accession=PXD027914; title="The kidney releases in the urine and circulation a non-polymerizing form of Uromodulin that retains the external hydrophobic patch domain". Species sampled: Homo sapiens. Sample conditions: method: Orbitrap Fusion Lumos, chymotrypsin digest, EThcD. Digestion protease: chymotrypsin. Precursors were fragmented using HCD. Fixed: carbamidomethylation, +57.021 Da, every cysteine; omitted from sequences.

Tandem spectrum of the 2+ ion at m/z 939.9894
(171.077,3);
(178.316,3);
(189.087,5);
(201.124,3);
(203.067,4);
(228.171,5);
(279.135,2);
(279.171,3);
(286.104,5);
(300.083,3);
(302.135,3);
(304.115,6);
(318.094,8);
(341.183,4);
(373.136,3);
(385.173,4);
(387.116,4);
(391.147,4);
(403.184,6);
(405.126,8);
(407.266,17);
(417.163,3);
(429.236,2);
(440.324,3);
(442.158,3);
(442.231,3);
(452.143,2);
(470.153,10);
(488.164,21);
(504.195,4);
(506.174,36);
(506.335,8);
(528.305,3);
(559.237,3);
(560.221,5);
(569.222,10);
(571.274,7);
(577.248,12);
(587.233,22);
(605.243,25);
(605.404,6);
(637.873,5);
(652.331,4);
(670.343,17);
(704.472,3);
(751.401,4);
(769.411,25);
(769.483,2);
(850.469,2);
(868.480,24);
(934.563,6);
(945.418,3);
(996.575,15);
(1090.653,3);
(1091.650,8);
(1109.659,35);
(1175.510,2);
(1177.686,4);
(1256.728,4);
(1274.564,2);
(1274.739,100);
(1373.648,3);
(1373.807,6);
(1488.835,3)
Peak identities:
* 279.171 = y2
* 407.266 = y3
* 506.335 = y4
* 605.404 = y5
* 704.472 = y6
* 934.563 = y8
* 1090.653 = y10
* 1177.686 = y11
* 1274.739 = y12
* 637.873 = y12++
* 1373.807 = y13
* 1488.835 = y14
* 189.087 = b2
* 304.115 = b3
* 391.147 = b4
* 506.174 = b5
* 605.243 = b6
* 945.418 = b10
* 1175.510 = b12
* 1373.648 = b14
* 1256.728 = y12-H2O
* 171.077 = b2-H2O
* 286.104 = b3-H2O
* 373.136 = b4-H2O
* 488.164 = b5-H2O
* 587.233 = b6-H2O
* 577.248 = a6
* 201.124 = internal-VT
* 203.067 = internal-SD
* 228.171 = internal-VK
* 300.083 = internal-DSD-H2O
* 302.135 = internal-SDV
* 318.094 = internal-DSD
* 341.183 = internal-VPSG
* 405.126 = internal-SDSD
* 417.163 = internal-DSDV
* 429.236 = internal-VTEV
* 440.324 = internal-VVKL
* 442.231 = internal-PSGVT
* 571.274 = internal-PSGVTE
Call: TSDSDVPSGVTEVVVKLF [secure]
Modified residues: none
Theoretical neutral mass: 1877.9622 Da
Mass error: +1.1 ppm
Neutral mass: 1877.964 Da
Residues the ladder does not order: T1-S2, G9-V10, T11-E12, L17-F18